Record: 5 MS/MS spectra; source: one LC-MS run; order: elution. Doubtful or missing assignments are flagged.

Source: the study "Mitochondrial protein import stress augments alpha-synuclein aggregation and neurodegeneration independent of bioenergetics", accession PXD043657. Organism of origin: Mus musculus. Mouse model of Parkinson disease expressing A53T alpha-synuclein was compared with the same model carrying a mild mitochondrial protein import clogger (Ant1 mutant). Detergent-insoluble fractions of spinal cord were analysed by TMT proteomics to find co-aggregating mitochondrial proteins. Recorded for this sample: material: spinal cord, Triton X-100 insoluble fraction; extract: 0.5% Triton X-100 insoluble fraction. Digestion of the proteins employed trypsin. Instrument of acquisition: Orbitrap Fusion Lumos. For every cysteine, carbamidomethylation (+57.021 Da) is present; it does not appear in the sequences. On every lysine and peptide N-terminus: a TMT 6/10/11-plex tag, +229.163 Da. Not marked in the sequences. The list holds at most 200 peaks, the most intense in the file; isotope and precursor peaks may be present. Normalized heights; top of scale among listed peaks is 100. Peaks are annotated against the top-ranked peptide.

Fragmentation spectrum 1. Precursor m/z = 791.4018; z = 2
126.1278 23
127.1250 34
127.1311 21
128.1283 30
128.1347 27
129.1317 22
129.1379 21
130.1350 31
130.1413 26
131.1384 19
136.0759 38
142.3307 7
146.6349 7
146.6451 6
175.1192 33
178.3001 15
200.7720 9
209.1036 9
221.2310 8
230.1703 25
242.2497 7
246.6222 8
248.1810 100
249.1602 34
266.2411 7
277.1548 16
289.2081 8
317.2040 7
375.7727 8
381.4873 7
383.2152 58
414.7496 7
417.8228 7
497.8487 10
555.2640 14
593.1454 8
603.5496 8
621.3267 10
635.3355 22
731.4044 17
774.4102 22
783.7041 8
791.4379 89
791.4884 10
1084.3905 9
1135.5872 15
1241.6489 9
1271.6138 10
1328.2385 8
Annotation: nothing assigned
Candidates: unassigned
Observed mass: 1580.789 Da

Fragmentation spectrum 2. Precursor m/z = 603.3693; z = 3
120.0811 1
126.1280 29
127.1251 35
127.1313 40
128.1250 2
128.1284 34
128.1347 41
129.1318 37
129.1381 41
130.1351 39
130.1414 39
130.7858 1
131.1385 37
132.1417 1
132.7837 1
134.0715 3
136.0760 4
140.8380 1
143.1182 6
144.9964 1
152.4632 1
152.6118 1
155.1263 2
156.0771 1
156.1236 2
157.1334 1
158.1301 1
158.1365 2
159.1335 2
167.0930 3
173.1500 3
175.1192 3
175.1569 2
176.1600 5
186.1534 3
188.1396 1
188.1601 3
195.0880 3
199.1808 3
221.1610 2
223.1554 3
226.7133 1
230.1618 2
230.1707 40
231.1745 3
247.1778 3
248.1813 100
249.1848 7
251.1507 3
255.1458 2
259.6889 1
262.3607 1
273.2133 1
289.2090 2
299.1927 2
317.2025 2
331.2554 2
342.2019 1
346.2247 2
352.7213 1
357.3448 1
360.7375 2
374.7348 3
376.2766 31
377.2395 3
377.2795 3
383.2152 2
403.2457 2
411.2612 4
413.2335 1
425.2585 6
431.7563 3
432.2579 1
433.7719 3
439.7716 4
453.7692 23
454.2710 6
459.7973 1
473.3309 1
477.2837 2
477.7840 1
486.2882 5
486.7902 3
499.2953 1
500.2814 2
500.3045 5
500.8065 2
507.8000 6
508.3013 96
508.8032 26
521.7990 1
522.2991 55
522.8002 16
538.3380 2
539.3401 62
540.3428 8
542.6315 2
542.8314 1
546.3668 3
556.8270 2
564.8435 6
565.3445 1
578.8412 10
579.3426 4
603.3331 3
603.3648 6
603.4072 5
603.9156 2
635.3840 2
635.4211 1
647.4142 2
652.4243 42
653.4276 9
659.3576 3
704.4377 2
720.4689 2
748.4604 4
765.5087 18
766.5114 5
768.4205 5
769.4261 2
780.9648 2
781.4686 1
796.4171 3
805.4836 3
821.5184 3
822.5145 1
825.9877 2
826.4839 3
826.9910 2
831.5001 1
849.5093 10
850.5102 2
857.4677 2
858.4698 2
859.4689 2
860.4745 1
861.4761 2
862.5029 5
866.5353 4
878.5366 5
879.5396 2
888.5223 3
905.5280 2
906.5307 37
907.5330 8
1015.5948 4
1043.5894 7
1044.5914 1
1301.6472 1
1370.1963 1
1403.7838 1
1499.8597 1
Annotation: nothing assigned
Candidates: no peptide assigned
Observed mass: 1807.086 Da

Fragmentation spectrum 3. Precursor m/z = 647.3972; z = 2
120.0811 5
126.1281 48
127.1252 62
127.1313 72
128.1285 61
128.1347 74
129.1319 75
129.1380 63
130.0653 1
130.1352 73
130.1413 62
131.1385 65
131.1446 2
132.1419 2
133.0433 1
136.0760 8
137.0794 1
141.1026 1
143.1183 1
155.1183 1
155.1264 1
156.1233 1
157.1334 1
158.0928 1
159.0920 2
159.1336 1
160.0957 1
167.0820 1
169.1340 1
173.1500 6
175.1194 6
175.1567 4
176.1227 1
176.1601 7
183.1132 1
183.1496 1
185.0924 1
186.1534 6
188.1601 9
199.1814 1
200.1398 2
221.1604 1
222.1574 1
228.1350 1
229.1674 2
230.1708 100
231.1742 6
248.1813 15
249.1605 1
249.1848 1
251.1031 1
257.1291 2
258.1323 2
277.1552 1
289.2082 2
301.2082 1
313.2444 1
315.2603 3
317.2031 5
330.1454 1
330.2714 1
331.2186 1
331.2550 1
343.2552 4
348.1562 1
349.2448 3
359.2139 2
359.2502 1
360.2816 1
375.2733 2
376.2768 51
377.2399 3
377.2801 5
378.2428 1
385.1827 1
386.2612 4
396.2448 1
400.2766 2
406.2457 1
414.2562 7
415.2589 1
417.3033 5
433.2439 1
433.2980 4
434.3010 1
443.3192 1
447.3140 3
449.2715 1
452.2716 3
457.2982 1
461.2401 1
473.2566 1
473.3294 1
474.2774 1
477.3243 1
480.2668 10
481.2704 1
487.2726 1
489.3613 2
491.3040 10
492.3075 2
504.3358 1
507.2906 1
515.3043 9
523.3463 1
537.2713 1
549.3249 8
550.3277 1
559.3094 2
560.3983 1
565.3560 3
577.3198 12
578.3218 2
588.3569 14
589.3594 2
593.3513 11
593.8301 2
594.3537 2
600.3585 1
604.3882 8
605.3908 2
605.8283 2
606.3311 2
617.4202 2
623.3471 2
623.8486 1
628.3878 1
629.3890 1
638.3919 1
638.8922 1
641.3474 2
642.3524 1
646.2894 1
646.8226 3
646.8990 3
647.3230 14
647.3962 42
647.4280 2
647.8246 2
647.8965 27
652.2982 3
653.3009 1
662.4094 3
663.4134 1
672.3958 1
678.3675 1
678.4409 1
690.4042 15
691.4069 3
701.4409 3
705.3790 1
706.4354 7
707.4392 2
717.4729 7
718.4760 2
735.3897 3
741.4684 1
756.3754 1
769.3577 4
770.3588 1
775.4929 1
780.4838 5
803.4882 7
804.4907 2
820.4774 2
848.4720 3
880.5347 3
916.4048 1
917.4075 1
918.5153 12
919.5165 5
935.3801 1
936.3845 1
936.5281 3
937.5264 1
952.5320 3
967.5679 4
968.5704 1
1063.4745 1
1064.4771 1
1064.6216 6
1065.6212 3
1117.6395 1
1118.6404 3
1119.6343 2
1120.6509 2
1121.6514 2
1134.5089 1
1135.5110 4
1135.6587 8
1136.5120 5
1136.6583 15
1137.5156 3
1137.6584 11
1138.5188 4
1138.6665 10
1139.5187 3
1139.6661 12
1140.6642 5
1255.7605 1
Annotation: 376.2768 -> y1+ +K, 491.3040 -> y2+ +D, 604.3882 -> y3+ +I, 717.4729 -> y4+ +L, 880.5347 -> y5+ +Y, 967.5679 -> y6+ +S, 414.2562 -> b2+ +PS, 577.3198 -> b3+ +Y, 690.4042 -> b4+ +L, 803.4882 -> b5+ +I, 918.5153 -> b6+ +D, 359.2502 -> y1-NH3+, 474.2774 -> y2-NH3+, 396.2448 -> b2-H2O+, 559.3094 -> b3-H2O+, 672.3958 -> b4-H2O+, 386.2612 -> a2+, 549.3249 -> a3+, 662.4094 -> a4+, 775.4929 -> a5+, 638.3919 -> prec-H2O++, 647.3962 -> prec++, 136.0760 -> imm(Y), 230.1708 -> cleaved tag, 126.1281 -> reporter ion, 127.1252 -> reporter ion, 127.1313 -> reporter ion, 128.1285 -> reporter ion, 128.1347 -> reporter ion, 129.1319 -> reporter ion, 129.1380 -> reporter ion, 130.1352 -> reporter ion, 130.1413 -> reporter ion, 131.1385 -> reporter ion, 131.1446 -> reporter ion, 132.1419 -> reporter ion 13C, 137.0794 -> imm(Y) 13C, 231.1742 -> cleaved tag 13C, 377.2801 -> y1+ 13C, 415.2589 -> b2+ 13C, 492.3075 -> y2+ 13C, 550.3277 -> a3+ 13C, 578.3218 -> b3+ 13C, 605.3908 -> y3+ 13C, 638.8922 -> prec-H2O++ 13C, 647.8965 -> prec++ 13C, 663.4134 -> a4+ 13C, 691.4069 -> b4+ 13C, 718.4760 -> y4+ 13C, 804.4907 -> b5+ 13C, 919.5165 -> b6+ 13C, 968.5704 -> y6+ 13C
Candidates:
1. PSYLIDK (very likely, 85%)
2. other (long shot, 15%)
Elemental formula: C55[13C]8H102N10[15N]2O16
Explained intensity: 71%
Observed mass: 1292.780 Da

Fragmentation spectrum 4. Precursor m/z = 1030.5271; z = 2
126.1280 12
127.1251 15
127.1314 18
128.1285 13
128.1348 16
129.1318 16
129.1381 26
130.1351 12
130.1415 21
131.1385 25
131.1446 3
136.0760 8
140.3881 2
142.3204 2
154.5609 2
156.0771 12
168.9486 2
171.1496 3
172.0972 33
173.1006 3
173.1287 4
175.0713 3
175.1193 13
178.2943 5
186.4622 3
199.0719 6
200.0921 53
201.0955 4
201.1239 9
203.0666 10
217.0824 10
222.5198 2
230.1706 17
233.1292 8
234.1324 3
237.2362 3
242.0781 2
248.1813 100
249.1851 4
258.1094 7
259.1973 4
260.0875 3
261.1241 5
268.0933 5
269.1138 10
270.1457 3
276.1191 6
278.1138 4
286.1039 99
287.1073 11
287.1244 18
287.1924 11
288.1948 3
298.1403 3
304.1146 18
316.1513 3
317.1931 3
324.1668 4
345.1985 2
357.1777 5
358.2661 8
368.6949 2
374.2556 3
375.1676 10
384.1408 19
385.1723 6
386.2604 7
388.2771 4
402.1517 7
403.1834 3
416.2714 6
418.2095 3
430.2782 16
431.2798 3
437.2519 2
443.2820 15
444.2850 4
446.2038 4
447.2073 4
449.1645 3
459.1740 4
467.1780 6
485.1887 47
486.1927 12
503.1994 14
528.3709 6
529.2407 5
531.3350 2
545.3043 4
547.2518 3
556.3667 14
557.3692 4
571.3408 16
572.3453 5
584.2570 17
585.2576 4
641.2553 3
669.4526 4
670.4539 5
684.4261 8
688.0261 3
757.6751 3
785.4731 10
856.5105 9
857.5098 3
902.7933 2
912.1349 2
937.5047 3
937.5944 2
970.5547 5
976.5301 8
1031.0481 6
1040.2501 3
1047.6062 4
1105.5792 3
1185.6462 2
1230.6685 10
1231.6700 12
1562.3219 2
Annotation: nothing assigned
Candidates: unidentified
Observed mass: 2059.040 Da
A peptide near this m/z would explain some peaks: GVGIISEGNETVEDIAAR [z=2] - 175.1193 -> y1+, 317.1931 -> y3+, 386.2604 -> b2+, 430.2782 -> y4+, 443.2820 -> b3+, 545.3043 -> y5+, 556.3667 -> b4+, 669.4526 -> b5+

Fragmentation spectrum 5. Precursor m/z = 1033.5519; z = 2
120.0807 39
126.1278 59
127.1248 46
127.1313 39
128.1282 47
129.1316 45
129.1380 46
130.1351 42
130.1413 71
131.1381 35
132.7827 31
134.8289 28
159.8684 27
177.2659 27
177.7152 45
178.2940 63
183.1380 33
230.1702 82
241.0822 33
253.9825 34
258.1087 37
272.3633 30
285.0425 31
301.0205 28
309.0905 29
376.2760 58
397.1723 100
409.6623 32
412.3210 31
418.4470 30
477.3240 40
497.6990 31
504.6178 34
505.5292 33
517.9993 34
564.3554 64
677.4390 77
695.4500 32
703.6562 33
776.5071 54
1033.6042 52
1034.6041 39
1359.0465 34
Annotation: 376.2760 -> y1+ +K, 477.3240 -> y2+ +T, 564.3554 -> y3+ +S, 677.4390 -> y4+ +I, 230.1702 -> cleaved tag, 126.1278 -> reporter ion, 127.1248 -> reporter ion, 127.1313 -> reporter ion, 128.1282 -> reporter ion, 129.1316 -> reporter ion, 129.1380 -> reporter ion, 130.1351 -> reporter ion, 130.1413 -> reporter ion, 131.1381 -> reporter ion
Candidates:
1. RHSSSSSQSSEISTK (very likely, 90%)
Elemental formula: C78[13C]8H146N24[15N]2O32
Explained intensity: 41%
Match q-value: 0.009
Protein's organism: Mus musculus
Observed mass: 2065.089 Da